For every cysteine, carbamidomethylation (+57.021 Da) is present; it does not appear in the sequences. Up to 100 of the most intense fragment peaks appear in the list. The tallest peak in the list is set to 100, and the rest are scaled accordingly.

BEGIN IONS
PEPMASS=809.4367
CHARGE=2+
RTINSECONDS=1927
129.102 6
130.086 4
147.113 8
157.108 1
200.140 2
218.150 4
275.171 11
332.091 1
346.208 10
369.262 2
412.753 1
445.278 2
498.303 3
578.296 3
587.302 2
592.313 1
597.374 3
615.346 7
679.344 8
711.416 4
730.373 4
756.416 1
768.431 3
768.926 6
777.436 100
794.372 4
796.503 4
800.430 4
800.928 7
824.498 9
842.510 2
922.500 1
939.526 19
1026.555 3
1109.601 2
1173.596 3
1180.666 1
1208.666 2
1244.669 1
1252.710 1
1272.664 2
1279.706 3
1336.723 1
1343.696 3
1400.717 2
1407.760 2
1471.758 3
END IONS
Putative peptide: RLVEVNIN(+0.98)SM(+15.99)VAGAK - high
Chemical formula: C68H120N20O23S; Share of listed intensity explained: 94%; Backbone bonds with an ion: 12 of 14; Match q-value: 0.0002; Protein's organism: Cupriavidus necator; Residues whose order the peaks leave open: R1-V3
Fragment assignments: {"y1-H2O": 129.102, "y1-NH3": 130.086, "y1": 147.113, "y2-H2O": 200.140, "y2": 218.150, "y3": 275.171, "y4": 346.208, "b3": 369.262, "b7 2+": 412.753, "y5": 445.278, "b4": 498.303, "b10-H2O 2+": 578.296, "b10 2+": 587.302, "y6": 592.313, "b5": 597.374, "y7-CH4SO": 615.346, "y7": 679.344, "b6": 711.416, "y8-CH4SO": 730.373, "parent-CH4SO 2+": 777.436, "y8": 794.372, "a7": 796.503, "parent-H2O 2+": 800.430, "parent-NH3 2+": 800.928, "b7": 824.498, "b8-NH3": 922.500, "b8": 939.526, "b9": 1026.555, "b10-CH4SO": 1109.601, "b10": 1173.596, "b11-CH4SO": 1208.666, "a11": 1244.669, "b11": 1272.664, "b12-CH4SO": 1279.706, "b13-CH4SO": 1336.723, "b12": 1343.696, "b13": 1400.717, "b14-CH4SO": 1407.760, "b14": 1471.758}

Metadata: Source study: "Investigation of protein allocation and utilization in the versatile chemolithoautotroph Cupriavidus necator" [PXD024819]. Species of origin: Cupriavidus necator H16. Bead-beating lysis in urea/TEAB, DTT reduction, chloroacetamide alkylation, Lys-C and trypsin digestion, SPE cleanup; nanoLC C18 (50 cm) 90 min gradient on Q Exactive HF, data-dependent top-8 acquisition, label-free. The sample: strain: H16 (DSM 428); genome: GCA_000009285.2; material: whole cells; setting: chemostat steady state; medium: minimal medium, ammonium limitation (fructose carbon source); dilution rate: 0.25 per hour. Proteins were proteolysed with trypsin. Which instrument and fragmentation? Q Exactive HF and HCD.